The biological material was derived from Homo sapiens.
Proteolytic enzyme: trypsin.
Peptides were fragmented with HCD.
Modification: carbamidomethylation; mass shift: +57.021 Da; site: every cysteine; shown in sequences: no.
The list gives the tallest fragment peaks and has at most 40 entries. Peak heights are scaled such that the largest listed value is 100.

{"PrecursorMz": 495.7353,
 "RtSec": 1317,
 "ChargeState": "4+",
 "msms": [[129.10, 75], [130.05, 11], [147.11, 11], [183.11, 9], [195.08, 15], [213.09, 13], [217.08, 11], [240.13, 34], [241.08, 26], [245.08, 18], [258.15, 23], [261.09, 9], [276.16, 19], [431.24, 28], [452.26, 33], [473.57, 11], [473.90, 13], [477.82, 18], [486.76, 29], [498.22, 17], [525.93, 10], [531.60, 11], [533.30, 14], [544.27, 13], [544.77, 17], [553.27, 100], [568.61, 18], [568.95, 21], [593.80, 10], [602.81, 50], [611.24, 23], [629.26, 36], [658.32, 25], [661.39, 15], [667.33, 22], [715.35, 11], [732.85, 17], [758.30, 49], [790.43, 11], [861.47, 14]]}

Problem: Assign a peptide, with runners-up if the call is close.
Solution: EEEKMEVDEAEKKEEK (prob. 99%)

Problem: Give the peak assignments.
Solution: y(1)-H2O (129.10), y(1) (147.11), int(DE-CO) (217.08), b(2)-H2O (241.08), int(DE) (245.08), y(2)-H2O (258.15), int(ME) (261.09), y(2) (276.16), y(7)++ (431.24), y(8)-H2O++ (486.76), b(4)-H2O (498.22), y(13)+++ (531.60), y(4) (533.30), y(9)++ (553.27), y(10)-H2O++ (593.80), y(10)++ (602.81), b(5)-H2O (629.26), y(11)-H2O++ (658.32), y(5) (661.39), y(11)++ (667.33), y(12)++ (732.85), b(6)-H2O (758.30), y(6) (790.43), y(7) (861.47)

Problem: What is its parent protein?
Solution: 26S proteasome non-ATPase regulatory subunit 1 (PSMD1, Q99460), residues 850 to 865.